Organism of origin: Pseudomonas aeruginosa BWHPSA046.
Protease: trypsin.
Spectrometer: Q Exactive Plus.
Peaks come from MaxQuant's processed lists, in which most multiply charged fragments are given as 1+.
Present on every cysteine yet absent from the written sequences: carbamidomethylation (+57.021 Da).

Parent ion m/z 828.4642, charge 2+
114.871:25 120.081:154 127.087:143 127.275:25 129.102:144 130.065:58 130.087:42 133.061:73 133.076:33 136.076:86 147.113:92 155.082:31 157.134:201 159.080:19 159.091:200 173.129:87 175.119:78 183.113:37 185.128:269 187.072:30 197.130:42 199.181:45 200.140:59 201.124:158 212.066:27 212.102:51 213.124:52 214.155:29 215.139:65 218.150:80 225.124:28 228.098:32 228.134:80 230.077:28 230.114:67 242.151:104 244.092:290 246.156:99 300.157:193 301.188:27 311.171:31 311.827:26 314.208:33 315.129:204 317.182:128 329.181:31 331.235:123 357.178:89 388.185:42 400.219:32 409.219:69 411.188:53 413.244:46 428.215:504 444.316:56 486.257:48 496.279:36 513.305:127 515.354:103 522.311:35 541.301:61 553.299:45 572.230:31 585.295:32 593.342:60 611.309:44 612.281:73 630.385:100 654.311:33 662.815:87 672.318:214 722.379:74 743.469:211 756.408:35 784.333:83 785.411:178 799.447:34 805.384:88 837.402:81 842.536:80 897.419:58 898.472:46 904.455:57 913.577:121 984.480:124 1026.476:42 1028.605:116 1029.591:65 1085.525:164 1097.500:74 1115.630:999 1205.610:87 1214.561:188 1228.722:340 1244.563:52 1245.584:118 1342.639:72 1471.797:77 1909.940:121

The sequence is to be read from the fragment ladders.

The precursor ion at m/z 828.4642 carries charge 2+, so its neutral mass is 1654.914 Da.

The y ladder begins at 19.018 (water plus a proton) and is read from the C-terminus:
y1 147.113: +128.095 = K
y2 218.150: +71.037 = A
y3 331.235: +113.085 = L/I
y4 444.316: +113.081 = L/I
y5 515.354: +71.038 = A
y6 630.385: +115.031 = D
y7 743.469: +113.084 = L/I
y8 842.536: +99.067 = V
y9 913.577: +71.041 = A
y10 1028.605: +115.028 = D
y11 1115.630: +87.025 = S
y12 1228.722: +113.092 = L/I
y14 1471.797: +243.075 = possibly D + Q, or E + N (order not shown)
Gap between the last y ion and the whole peptide (MH+): 184.12 = possibly A + L/I (order not shown)

b series (read from the N-terminus; start 1.007, a proton):
b2 185.128: +184.121 = possibly A + L/I (order not shown)
b3 300.157: +115.029 = D
b4 428.215: +128.058 = Q
b5 541.301: +113.086 = L/I

From these steps alone: [gap 184.121]DQLSDAVLDALLAK. L stands for leucine or isoleucine, which have the same mass.

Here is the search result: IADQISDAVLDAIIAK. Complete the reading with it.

184.121 = IA (calculated 184.121)
The peptide's calculated mass is 1654.914 Da.

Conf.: 99%
Peak identities: y1 147.113; y2 218.150; y3 331.235; y4 444.316; y5 515.354; y6 630.385; y7 743.469; y8 842.536; y9 913.577; y10 1028.605; y11 1115.630; y12 1228.722; y14 1471.797; b2 185.128; b3 300.157; b4 428.215; b5 541.301; y1-18 129.102; y1-17 130.087; y2-18 200.140; y2-17 201.124; y3-17 314.208; b4-17 411.188; b6-17 611.309; a2 157.134; a4 400.219; a5 513.305; int(AD) 187.072; int(QI-28) 214.155; int(QI) 242.151; int(DQ) 244.092; int(QIS-18) 311.171; int(ADQ) 315.129; int(QIS) 329.181; int(DQI) 357.178